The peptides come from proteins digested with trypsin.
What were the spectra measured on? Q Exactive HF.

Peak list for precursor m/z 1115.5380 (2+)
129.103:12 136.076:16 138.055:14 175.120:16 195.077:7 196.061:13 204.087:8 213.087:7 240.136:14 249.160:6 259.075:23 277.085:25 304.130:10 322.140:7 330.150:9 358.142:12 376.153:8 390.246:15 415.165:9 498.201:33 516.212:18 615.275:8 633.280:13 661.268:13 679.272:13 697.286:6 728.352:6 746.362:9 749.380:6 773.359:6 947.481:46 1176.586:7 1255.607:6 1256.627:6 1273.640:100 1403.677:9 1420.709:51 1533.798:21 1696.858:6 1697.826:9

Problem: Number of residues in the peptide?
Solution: 19 residues in total.

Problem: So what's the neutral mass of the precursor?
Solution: 2229.061 Da. Working: subtract the proton mass 1.00728 from the m/z, then multiply by 2.

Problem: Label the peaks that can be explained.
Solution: {"y1": 175.120, "y3": 390.246, "y6": 749.380, "y8": 947.481, "y10": 1176.586, "y11": 1273.640, "y12": 1420.709, "y13": 1533.798, "y14": 1696.858, "b2": 277.085, "b3": 376.153, "b6": 697.286, "y12-NH3": 1403.677, "b2-CH4SO": 213.087, "b2-H2O": 259.075, "b3-H2O": 358.142, "b4-H2O": 415.165, "b5-H2O": 516.212, "b6-H2O": 679.272, "internal-GTY-H2O": 304.130, "internal-GTY": 322.140, "immonium Y": 136.076}

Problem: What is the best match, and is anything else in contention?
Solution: EM[+15.9949]VGTYIFPTQPTTEESKR, 99%

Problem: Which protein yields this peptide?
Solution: Ubiquitin 3 binding protein But2 C-terminal domain-containing protein (ALT_2739, A0AAN4PFT5, Aspergillus lentulus), residues 130 to 148.